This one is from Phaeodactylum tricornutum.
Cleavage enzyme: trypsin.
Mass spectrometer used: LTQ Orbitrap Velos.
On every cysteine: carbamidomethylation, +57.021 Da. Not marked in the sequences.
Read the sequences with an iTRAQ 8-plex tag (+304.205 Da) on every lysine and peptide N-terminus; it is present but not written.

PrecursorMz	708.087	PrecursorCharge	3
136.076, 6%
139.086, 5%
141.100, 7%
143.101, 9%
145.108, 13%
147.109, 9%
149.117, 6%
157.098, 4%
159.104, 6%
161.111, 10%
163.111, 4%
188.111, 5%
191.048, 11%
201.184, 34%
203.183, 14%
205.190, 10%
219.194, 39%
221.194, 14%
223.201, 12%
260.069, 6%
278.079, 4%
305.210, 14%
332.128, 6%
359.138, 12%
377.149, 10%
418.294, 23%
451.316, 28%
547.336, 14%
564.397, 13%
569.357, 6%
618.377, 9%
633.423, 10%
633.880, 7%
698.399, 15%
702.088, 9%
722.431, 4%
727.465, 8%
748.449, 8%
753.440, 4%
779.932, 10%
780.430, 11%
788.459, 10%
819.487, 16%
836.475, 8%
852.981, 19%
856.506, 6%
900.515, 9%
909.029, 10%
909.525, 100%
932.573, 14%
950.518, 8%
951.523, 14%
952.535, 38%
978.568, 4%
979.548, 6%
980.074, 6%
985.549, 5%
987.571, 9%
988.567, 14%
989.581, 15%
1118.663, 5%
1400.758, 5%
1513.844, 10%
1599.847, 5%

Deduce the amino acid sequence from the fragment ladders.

Precursor m/z 708.087 at 3+ works out to 2121.239 Da neutral mass.

y ladder, read from the C-terminal end, beginning with water plus a proton (19.018):
y1 451.316: +432.298 = K(+304.21)
y2 564.397: +113.081 = L/I
y3 727.465: +163.068 = Y
y4 856.506: +129.041 = E
y5 985.549: +129.043 = E
From the last y ion to the intact peptide (MH+): 1136.70 = an unresolved gap

In the b series, reading runs from the N-terminus and begins at a proton (1.007):
b1 418.294: +417.287 = L/I with the terminal +304.21
b2 547.336: +129.042 = E
b3 618.377: +71.041 = A

Given the precursor mass, the b ion at 618.377 and the y ion at 985.549 break bonds that are 519.33 apart: a gap that could be K(+304.21) + S

So far the sequence reads LEA[519.33]EEYLK, with masses in place of the unread parts. Mass does not tell L from I, so L stands for either.

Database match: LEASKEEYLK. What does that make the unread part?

Gap 519.33 -> SK[iTRAQ8plex] (519.332)
Whole peptide: calculated 2121.245 Da, measured 2121.239.

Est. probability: 99%
Ion assignments: y1 = 451.316, y2 = 564.397, y3 = 727.465, y4 = 856.506, y5 = 985.549, y8^2 = 788.459, y9^2 = 852.981, b1 = 418.294, b2 = 547.336, b3 = 618.377, b5^2 = 569.357, b6^2 = 633.880, b7^2 = 698.399, b8^2 = 779.932, b9^2 = 836.475, precursor-H2O^3 = 702.088, Imm-Y = 136.076, intact tag = 305.210, b8^2+i = 780.430